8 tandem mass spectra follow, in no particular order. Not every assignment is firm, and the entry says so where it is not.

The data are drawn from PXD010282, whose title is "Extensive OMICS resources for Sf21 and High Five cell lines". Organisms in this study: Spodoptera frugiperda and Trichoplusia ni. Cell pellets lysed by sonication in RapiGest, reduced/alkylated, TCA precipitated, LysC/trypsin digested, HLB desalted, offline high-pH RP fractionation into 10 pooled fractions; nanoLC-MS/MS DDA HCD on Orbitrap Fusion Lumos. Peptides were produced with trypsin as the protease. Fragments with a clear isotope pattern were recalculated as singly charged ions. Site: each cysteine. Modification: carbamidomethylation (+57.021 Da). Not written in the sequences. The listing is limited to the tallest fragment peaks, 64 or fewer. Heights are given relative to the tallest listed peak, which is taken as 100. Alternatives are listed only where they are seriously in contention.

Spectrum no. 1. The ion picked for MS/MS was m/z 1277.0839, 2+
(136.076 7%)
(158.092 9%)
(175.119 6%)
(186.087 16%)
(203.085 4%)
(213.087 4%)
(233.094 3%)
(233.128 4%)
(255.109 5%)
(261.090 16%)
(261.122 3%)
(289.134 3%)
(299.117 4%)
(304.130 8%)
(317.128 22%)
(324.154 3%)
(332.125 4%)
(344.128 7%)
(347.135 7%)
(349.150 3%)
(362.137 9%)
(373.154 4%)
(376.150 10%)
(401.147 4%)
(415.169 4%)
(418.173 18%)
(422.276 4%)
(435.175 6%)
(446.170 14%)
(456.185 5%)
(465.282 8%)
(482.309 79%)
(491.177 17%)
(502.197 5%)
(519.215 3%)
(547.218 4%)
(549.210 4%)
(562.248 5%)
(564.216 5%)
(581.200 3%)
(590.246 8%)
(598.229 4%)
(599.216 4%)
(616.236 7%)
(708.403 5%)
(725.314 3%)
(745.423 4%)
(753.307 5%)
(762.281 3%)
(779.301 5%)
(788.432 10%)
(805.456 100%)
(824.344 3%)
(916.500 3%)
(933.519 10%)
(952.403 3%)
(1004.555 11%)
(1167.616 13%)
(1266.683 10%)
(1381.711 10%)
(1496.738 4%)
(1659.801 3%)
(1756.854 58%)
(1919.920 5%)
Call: NAMETSYPYDDVYAQPPEPPIR (confidence 99%)
Molecular formula: C114H165N27O38S; Calculated mass: 2552.1530 Da
Interpreted peaks:
(136.076 7%) Imm-Y
(158.092 9%) a2
(175.119 6%) y1
(186.087 16%) b2
(203.085 4%) internal AM
(213.087 4%) unknown
(233.094 3%) internal ME-CO
(233.128 4%) internal YP-CO
(255.109 5%) unknown
(261.090 16%) internal ME
(261.122 3%) internal YP
(289.134 3%) a3
(299.117 4%) b3-H2O
(304.130 8%) unknown
(317.128 22%) b3
(324.154 3%) internal PPE
(332.125 4%) internal AME
(344.128 7%) internal MET-H2O
(347.135 7%) unknown
(349.150 3%) unknown
(362.137 9%) internal MET
(373.154 4%) unknown
(376.150 10%) internal PYD
(401.147 4%) unknown
(415.169 4%) unknown
(418.173 18%) a4
(422.276 4%) unknown
(435.175 6%) unknown
(446.170 14%) b4
(456.185 5%) unknown
(465.282 8%) y4-NH3
(482.309 79%) y4
(491.177 17%) internal PYDD
(502.197 5%) unknown
(519.215 3%) unknown
(547.218 4%) b5
(549.210 4%) unknown
(562.248 5%) unknown
(564.216 5%) unknown
(581.200 3%) unknown
(590.246 8%) internal PYDDV
(598.229 4%) unknown
(599.216 4%) unknown
(616.236 7%) b6-H2O
(708.403 5%) y6
(725.314 3%) unknown
(745.423 4%) unknown
(753.307 5%) internal PYDDVY
(762.281 3%) unknown
(779.301 5%) b7-H2O
(788.432 10%) y7-NH3
(805.456 100%) y7
(824.344 3%) unknown
(916.500 3%) unknown
(933.519 10%) y8
(952.403 3%) unknown
(1004.555 11%) y9
(1167.616 13%) y10
(1266.683 10%) y11
(1381.711 10%) y12
(1496.738 4%) y13
(1659.801 3%) y14
(1756.854 58%) y15
(1919.920 5%) y16

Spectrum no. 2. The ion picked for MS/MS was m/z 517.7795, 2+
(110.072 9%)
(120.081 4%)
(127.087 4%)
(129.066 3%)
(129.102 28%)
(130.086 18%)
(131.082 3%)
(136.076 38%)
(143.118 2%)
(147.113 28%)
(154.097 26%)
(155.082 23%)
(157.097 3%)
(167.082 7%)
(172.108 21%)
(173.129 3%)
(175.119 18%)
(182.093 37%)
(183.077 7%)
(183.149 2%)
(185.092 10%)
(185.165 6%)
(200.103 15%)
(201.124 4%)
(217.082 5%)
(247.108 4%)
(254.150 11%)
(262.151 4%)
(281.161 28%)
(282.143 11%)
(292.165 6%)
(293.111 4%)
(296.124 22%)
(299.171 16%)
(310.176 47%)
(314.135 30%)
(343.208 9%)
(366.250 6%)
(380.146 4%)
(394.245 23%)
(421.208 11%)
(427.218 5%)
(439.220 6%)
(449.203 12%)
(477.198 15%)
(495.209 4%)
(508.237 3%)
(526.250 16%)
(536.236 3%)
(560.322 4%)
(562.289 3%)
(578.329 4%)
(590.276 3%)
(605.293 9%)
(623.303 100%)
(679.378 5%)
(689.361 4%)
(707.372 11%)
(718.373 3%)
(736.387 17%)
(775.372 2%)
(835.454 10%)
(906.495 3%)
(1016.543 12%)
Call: QAVLPSEYK (confidence 99%)
Molecular formula: C47H75N11O15; Calculated mass: 1033.5444 Da
Interpreted peaks:
(110.072 9%) unknown
(120.081 4%) unknown
(127.087 4%) unknown
(129.066 3%) unknown
(129.102 28%) y1-H2O
(130.086 18%) y1-NH3
(131.082 3%) unknown
(136.076 38%) Imm-Y
(143.118 2%) unknown
(147.113 28%) y1
(154.097 26%) unknown
(155.082 23%) unknown
(157.097 3%) internal PS-CO
(167.082 7%) internal PS-H2O
(172.108 21%) a2
(173.129 3%) unknown
(175.119 18%) unknown
(182.093 37%) b2-H2O
(183.077 7%) b2-NH3
(183.149 2%) unknown
(185.092 10%) internal PS
(185.165 6%) unknown
(200.103 15%) b2
(201.124 4%) unknown
(217.082 5%) internal SE
(247.108 4%) unknown
(254.150 11%) unknown
(262.151 4%) unknown
(281.161 28%) b3-H2O
(282.143 11%) b3-NH3
(292.165 6%) y2-H2O
(293.111 4%) internal EY
(296.124 22%) internal PSE-H2O
(299.171 16%) b3
(310.176 47%) y2
(314.135 30%) internal PSE
(343.208 9%) unknown
(366.250 6%) unknown
(380.146 4%) internal SEY
(394.245 23%) b4-H2O
(421.208 11%) y3-H2O
(427.218 5%) internal LPSE
(439.220 6%) y3
(449.203 12%) unknown
(477.198 15%) internal PSEY
(495.209 4%) unknown
(508.237 3%) y4-H2O
(526.250 16%) y4
(536.236 3%) unknown
(560.322 4%) unknown
(562.289 3%) unknown
(578.329 4%) b6-H2O
(590.276 3%) unknown
(605.293 9%) y5-H2O
(623.303 100%) y5
(679.378 5%) unknown
(689.361 4%) unknown
(707.372 11%) b7-H2O
(718.373 3%) y6-H2O
(736.387 17%) y6
(775.372 2%) unknown
(835.454 10%) y7
(906.495 3%) y8
(1016.543 12%) unknown

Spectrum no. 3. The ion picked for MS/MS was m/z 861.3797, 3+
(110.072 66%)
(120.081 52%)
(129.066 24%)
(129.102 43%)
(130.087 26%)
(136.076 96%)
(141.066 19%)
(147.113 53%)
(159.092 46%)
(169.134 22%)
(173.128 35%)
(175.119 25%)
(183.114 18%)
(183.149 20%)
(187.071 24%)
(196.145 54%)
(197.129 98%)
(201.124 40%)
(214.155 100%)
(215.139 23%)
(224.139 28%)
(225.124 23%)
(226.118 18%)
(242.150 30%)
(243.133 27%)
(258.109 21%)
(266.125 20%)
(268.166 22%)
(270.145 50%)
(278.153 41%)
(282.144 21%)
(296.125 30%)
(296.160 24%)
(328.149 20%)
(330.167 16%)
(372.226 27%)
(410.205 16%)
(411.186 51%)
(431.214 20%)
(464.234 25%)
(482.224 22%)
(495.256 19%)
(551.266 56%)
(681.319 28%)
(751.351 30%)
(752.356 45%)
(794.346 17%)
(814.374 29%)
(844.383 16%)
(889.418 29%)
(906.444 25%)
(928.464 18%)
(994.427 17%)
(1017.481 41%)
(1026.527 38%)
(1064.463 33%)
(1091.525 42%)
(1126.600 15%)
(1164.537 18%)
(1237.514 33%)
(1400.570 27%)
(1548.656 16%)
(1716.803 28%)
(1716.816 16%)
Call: QLADAAEAHQFYGDANEAESWMK (confidence 90%)
Molecular formula: C112H160N30O39S; Calculated mass: 2581.1180 Da
Interpreted peaks:
(110.072 66%) Imm-H
(120.081 52%) Imm-F
(129.066 24%) unknown
(129.102 43%) y1-H2O
(130.087 26%) y1-NH3
(136.076 96%) Imm-Y
(141.066 19%) unknown
(147.113 53%) y1
(159.092 46%) Imm-W
(169.134 22%) unknown
(173.128 35%) unknown
(175.119 25%) unknown
(183.114 18%) unknown
(183.149 20%) unknown
(187.071 24%) internal AD
(196.145 54%) unknown
(197.129 98%) unknown
(201.124 40%) unknown
(214.155 100%) a2
(215.139 23%) unknown
(224.139 28%) b2-H2O
(225.124 23%) b2-NH3
(226.118 18%) unknown
(242.150 30%) b2
(243.133 27%) unknown
(258.109 21%) internal ADA
(266.125 20%) internal HQ
(268.166 22%) unknown
(270.145 50%) unknown
(278.153 41%) y2
(282.144 21%) unknown
(296.125 30%) unknown
(296.160 24%) b3-NH3
(328.149 20%) unknown
(330.167 16%) unknown
(372.226 27%) unknown
(410.205 16%) b4-H2O
(411.186 51%) b4-NH3
(431.214 20%) unknown
(464.234 25%) y3
(482.224 22%) b5-NH3
(495.256 19%) unknown
(551.266 56%) y4
(681.319 28%) b7-H2O
(751.351 30%) y6
(752.356 45%) b8-H2O
(794.346 17%) unknown
(814.374 29%) unknown
(844.383 16%) unknown
(889.418 29%) b9-H2O
(906.444 25%) unknown
(928.464 18%) unknown
(994.427 17%) y8
(1017.481 41%) b10-H2O
(1026.527 38%) unknown
(1064.463 33%) unknown
(1091.525 42%) unknown
(1126.600 15%) unknown
(1164.537 18%) b11-H2O
(1237.514 33%) y11
(1400.570 27%) y12
(1548.656 16%) unknown
(1716.803 28%) unknown
(1716.816 16%) unknown

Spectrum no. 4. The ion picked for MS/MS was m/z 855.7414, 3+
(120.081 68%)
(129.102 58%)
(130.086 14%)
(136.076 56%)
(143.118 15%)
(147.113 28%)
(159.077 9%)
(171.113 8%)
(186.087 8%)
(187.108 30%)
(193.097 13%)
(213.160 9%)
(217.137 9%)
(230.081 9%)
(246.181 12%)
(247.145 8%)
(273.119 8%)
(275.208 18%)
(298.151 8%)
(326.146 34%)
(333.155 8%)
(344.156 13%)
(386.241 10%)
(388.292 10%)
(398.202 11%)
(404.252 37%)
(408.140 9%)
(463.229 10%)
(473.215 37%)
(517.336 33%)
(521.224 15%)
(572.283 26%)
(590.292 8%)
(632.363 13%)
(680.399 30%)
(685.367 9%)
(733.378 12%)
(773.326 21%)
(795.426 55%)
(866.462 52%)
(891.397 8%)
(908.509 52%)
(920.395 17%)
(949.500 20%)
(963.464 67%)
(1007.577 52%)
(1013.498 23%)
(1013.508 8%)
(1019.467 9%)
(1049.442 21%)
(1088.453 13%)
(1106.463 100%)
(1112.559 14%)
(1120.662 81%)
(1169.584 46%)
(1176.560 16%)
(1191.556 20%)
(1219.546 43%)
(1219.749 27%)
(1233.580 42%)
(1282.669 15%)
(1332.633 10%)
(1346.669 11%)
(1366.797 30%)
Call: KPETDDSFEGILGYM(+15.99)ADYLGTVK (confidence 99%)
Molecular formula: C114H173N25O40S; Calculated mass: 2564.1992 Da
Interpreted peaks:
(120.081 68%) Imm-F
(129.102 58%) y1-H2O
(130.086 14%) y1-NH3
(136.076 56%) Imm-Y
(143.118 15%) internal GI-CO
(147.113 28%) y1
(159.077 9%) internal GT
(171.113 8%) internal GI
(186.087 8%) unknown
(187.108 30%) unknown
(193.097 13%) unknown
(213.160 9%) unknown
(217.137 9%) unknown
(230.081 9%) unknown
(246.181 12%) y2
(247.145 8%) unknown
(273.119 8%) unknown
(275.208 18%) unknown
(298.151 8%) unknown
(326.146 34%) unknown
(333.155 8%) unknown
(344.156 13%) unknown
(386.241 10%) y4-H2O
(388.292 10%) unknown
(398.202 11%) unknown
(404.252 37%) y4
(408.140 9%) unknown
(463.229 10%) unknown
(473.215 37%) unknown
(517.336 33%) y5
(521.224 15%) unknown
(572.283 26%) unknown
(590.292 8%) unknown
(632.363 13%) unknown
(680.399 30%) y6
(685.367 9%) unknown
(733.378 12%) unknown
(773.326 21%) b7
(795.426 55%) y7
(866.462 52%) y8
(891.397 8%) unknown
(908.509 52%) unknown
(920.395 17%) b8
(949.500 20%) y9-CH4SO
(963.464 67%) unknown
(1007.577 52%) unknown
(1013.498 23%) y9
(1013.508 8%) unknown
(1019.467 9%) unknown
(1049.442 21%) b9
(1088.453 13%) b10-H2O
(1106.463 100%) b10
(1112.559 14%) y10-CH4SO
(1120.662 81%) unknown
(1169.584 46%) y11-CH4SO
(1176.560 16%) y10
(1191.556 20%) a11
(1219.546 43%) b11
(1219.749 27%) unknown
(1233.580 42%) y11
(1282.669 15%) y12-CH4SO
(1332.633 10%) b12
(1346.669 11%) y12
(1366.797 30%) unknown

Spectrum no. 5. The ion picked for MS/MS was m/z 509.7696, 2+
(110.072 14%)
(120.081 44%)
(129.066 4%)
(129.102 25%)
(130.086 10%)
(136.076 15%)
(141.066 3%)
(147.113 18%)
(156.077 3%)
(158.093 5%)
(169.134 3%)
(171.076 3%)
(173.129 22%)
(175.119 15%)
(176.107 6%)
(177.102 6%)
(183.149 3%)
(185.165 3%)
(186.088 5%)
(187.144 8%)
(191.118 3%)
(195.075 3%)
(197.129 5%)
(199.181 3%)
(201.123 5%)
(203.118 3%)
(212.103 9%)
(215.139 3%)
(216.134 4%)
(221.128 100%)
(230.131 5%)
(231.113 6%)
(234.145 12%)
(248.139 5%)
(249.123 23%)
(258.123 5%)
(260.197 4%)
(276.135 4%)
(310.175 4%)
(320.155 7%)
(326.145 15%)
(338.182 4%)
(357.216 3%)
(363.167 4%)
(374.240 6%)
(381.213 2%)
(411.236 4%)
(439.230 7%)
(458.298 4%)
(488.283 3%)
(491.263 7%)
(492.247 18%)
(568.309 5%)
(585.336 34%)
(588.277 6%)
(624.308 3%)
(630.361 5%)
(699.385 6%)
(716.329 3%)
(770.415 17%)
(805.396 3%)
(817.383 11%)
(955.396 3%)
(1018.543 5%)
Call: TFANPNNLK (confidence 99%)
Molecular formula: C45H71N13O14; Calculated mass: 1017.5243 Da
Interpreted peaks:
(110.072 14%) unknown
(120.081 44%) Imm-F
(129.066 4%) unknown
(129.102 25%) y1-H2O
(130.086 10%) y1-NH3
(136.076 15%) unknown
(141.066 3%) unknown
(147.113 18%) y1
(156.077 3%) unknown
(158.093 5%) internal AN-CO
(169.134 3%) unknown
(171.076 3%) unknown
(173.129 22%) unknown
(175.119 15%) unknown
(176.107 6%) unknown
(177.102 6%) unknown
(183.149 3%) unknown
(185.165 3%) unknown
(186.088 5%) internal AN
(187.144 8%) unknown
(191.118 3%) unknown
(195.075 3%) unknown
(197.129 5%) unknown
(199.181 3%) unknown
(201.123 5%) unknown
(203.118 3%) unknown
(212.103 9%) internal NP
(215.139 3%) unknown
(216.134 4%) unknown
(221.128 100%) a2
(230.131 5%) unknown
(231.113 6%) b2-H2O
(234.145 12%) unknown
(248.139 5%) unknown
(249.123 23%) b2
(258.123 5%) unknown
(260.197 4%) y2
(276.135 4%) unknown
(310.175 4%) unknown
(320.155 7%) unknown
(326.145 15%) internal NPN
(338.182 4%) unknown
(357.216 3%) y3-NH3
(363.167 4%) unknown
(374.240 6%) y3
(381.213 2%) unknown
(411.236 4%) unknown
(439.230 7%) internal PNNL
(458.298 4%) unknown
(488.283 3%) y4
(491.263 7%) unknown
(492.247 18%) unknown
(568.309 5%) y5-NH3
(585.336 34%) y5
(588.277 6%) unknown
(624.308 3%) unknown
(630.361 5%) unknown
(699.385 6%) y6
(716.329 3%) unknown
(770.415 17%) y7
(805.396 3%) unknown
(817.383 11%) unknown
(955.396 3%) unknown
(1018.543 5%) unknown

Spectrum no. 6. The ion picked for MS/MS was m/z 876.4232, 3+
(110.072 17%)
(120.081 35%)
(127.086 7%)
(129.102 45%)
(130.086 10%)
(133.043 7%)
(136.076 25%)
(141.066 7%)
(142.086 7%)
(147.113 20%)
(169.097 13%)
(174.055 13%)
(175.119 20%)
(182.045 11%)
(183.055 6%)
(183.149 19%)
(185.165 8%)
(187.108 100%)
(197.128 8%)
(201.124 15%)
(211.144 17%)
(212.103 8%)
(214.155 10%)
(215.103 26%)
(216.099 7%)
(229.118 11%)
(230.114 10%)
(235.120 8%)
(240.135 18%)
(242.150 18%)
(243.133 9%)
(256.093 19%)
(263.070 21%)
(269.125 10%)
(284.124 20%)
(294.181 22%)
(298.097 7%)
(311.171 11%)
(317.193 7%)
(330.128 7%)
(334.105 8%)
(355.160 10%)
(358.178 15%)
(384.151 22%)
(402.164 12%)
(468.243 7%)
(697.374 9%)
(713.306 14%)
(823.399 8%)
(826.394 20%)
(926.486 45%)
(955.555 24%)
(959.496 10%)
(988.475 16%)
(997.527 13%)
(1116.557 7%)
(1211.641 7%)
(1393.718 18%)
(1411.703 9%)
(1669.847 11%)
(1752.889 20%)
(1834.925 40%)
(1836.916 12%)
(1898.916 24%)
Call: DVDGTQIPIMM(+15.99)FFKHGLEEEKF (confidence 50%); alternatively DVDGTQIPIM(+15.99)MFFKHGLEEEKF (confidence 40%)
Interpreted peaks (first sequence):
(110.072 17%) Imm-H
(120.081 35%) Imm-F
(127.086 7%) unknown
(129.102 45%) unknown
(130.086 10%) unknown
(133.043 7%) unknown
(136.076 25%) unknown
(141.066 7%) unknown
(142.086 7%) unknown
(147.113 20%) unknown
(169.097 13%) unknown
(174.055 13%) unknown
(175.119 20%) unknown
(182.045 11%) unknown
(183.055 6%) unknown
(183.149 19%) unknown
(185.165 8%) unknown
(187.108 100%) a2
(197.128 8%) unknown
(201.124 15%) unknown
(211.144 17%) unknown
(212.103 8%) unknown
(214.155 10%) unknown
(215.103 26%) b2
(216.099 7%) unknown
(229.118 11%) unknown
(230.114 10%) unknown
(235.120 8%) unknown
(240.135 18%) unknown
(242.150 18%) unknown
(243.133 9%) unknown
(256.093 19%) unknown
(263.070 21%) unknown
(269.125 10%) unknown
(284.124 20%) unknown
(294.181 22%) y2
(298.097 7%) unknown
(311.171 11%) unknown
(317.193 7%) unknown
(330.128 7%) b3
(334.105 8%) unknown
(355.160 10%) unknown
(358.178 15%) unknown
(384.151 22%) unknown
(402.164 12%) internal DGTQ
(468.243 7%) unknown
(697.374 9%) unknown
(713.306 14%) unknown
(823.399 8%) unknown
(826.394 20%) b8
(926.486 45%) unknown
(955.555 24%) unknown
(959.496 10%) unknown
(988.475 16%) y8
(997.527 13%) unknown
(1116.557 7%) y9
(1211.641 7%) unknown
(1393.718 18%) unknown
(1411.703 9%) unknown
(1669.847 11%) unknown
(1752.889 20%) unknown
(1834.925 40%) y15-CH4SO
(1836.916 12%) unknown
(1898.916 24%) y15

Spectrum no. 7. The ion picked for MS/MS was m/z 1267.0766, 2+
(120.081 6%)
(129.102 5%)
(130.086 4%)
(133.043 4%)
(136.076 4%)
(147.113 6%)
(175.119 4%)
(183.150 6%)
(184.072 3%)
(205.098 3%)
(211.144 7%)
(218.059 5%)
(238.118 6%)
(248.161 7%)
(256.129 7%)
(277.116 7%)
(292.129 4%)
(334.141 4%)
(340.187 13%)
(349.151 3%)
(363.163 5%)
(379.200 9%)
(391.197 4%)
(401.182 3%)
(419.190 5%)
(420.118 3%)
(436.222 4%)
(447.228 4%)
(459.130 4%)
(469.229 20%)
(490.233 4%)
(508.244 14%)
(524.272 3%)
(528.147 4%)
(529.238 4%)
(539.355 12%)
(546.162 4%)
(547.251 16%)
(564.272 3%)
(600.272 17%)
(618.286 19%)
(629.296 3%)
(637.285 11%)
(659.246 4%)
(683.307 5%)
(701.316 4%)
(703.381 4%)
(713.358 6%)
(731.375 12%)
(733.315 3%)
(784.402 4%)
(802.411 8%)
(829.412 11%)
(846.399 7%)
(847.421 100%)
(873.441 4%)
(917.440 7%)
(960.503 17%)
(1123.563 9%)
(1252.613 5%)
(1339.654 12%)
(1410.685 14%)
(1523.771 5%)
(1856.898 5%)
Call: SDGCGSLGFEIASEYLPLEEMTK (confidence 99%)
Molecular formula: C109H169N25O40S2; Calculated mass: 2532.1400 Da
Interpreted peaks:
(120.081 6%) Imm-F
(129.102 5%) y1-H2O
(130.086 4%) y1-NH3
(133.043 4%) Imm-C(cam)
(136.076 4%) Imm-Y
(147.113 6%) y1
(175.119 4%) unknown
(183.150 6%) internal LP-CO
(184.072 3%) unknown
(205.098 3%) internal GF
(211.144 7%) internal LP
(218.059 5%) internal GC
(238.118 6%) unknown
(248.161 7%) y2
(256.129 7%) unknown
(277.116 7%) internal FE
(292.129 4%) unknown
(334.141 4%) internal GFE
(340.187 13%) internal PLE
(349.151 3%) unknown
(363.163 5%) unknown
(379.200 9%) y3
(391.197 4%) unknown
(401.182 3%) unknown
(419.190 5%) unknown
(420.118 3%) b4
(436.222 4%) unknown
(447.228 4%) unknown
(459.130 4%) b5-H2O
(469.229 20%) internal PLEE
(490.233 4%) y4-H2O
(508.244 14%) y4
(524.272 3%) unknown
(528.147 4%) unknown
(529.238 4%) unknown
(539.355 12%) unknown
(546.162 4%) b6-H2O
(547.251 16%) unknown
(564.272 3%) unknown
(600.272 17%) internal PLEEM
(618.286 19%) unknown
(629.296 3%) unknown
(637.285 11%) y5
(659.246 4%) b7-H2O
(683.307 5%) unknown
(701.316 4%) internal PLEEMT
(703.381 4%) unknown
(713.358 6%) unknown
(731.375 12%) unknown
(733.315 3%) unknown
(784.402 4%) unknown
(802.411 8%) unknown
(829.412 11%) y7-H2O
(846.399 7%) unknown
(847.421 100%) y7
(873.441 4%) unknown
(917.440 7%) unknown
(960.503 17%) y8
(1123.563 9%) y9
(1252.613 5%) y10
(1339.654 12%) y11
(1410.685 14%) y12
(1523.771 5%) y13
(1856.898 5%) y16

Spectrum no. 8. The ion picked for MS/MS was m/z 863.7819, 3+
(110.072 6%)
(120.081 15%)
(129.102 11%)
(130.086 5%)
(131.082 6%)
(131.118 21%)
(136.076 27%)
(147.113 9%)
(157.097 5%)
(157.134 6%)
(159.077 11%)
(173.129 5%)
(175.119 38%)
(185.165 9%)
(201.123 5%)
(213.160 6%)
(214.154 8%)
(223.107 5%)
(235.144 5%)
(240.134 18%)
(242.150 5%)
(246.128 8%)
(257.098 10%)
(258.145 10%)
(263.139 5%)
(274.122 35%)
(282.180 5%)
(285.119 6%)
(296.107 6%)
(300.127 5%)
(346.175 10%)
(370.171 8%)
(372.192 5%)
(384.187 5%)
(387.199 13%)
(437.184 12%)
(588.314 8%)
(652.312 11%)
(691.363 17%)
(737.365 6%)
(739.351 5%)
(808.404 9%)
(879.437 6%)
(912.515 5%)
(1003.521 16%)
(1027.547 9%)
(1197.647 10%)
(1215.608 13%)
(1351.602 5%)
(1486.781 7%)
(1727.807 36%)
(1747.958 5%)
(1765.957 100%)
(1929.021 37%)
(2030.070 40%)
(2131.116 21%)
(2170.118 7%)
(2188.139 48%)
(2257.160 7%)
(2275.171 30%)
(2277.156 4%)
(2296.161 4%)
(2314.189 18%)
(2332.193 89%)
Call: GTVGSGTTYPALLRPDEQFLVPDR (confidence 99%)
Molecular formula: C115H181N31O37; Calculated mass: 2588.3235 Da
Interpreted peaks:
(110.072 6%) unknown
(120.081 15%) Imm-F
(129.102 11%) internal VG-CO
(130.086 5%) unknown
(131.082 6%) a2
(131.118 21%) unknown
(136.076 27%) Imm-Y
(147.113 9%) unknown
(157.097 5%) internal VG
(157.134 6%) unknown
(159.077 11%) b2
(173.129 5%) internal TV-CO
(175.119 38%) y1
(185.165 9%) internal LV-CO
(201.123 5%) internal TV
(213.160 6%) internal LV
(214.154 8%) unknown
(223.107 5%) unknown
(235.144 5%) unknown
(240.134 18%) b3-H2O
(242.150 5%) unknown
(246.128 8%) unknown
(257.098 10%) unknown
(258.145 10%) b3
(263.139 5%) unknown
(274.122 35%) unknown
(282.180 5%) internal PAL
(285.119 6%) unknown
(296.107 6%) unknown
(300.127 5%) unknown
(346.175 10%) unknown
(370.171 8%) y3-NH3
(372.192 5%) unknown
(384.187 5%) b5-H2O
(387.199 13%) y3
(437.184 12%) unknown
(588.314 8%) unknown
(652.312 11%) unknown
(691.363 17%) unknown
(737.365 6%) unknown
(739.351 5%) unknown
(808.404 9%) unknown
(879.437 6%) unknown
(912.515 5%) unknown
(1003.521 16%) y8
(1027.547 9%) unknown
(1197.647 10%) unknown
(1215.608 13%) y10
(1351.602 5%) unknown
(1486.781 7%) unknown
(1727.807 36%) unknown
(1747.958 5%) y15-H2O
(1765.957 100%) y15
(1929.021 37%) y16
(2030.070 40%) y17
(2131.116 21%) y18
(2170.118 7%) y19-H2O
(2188.139 48%) y19
(2257.160 7%) y20-H2O
(2275.171 30%) y20
(2277.156 4%) unknown
(2296.161 4%) unknown
(2314.189 18%) y21-H2O
(2332.193 89%) y21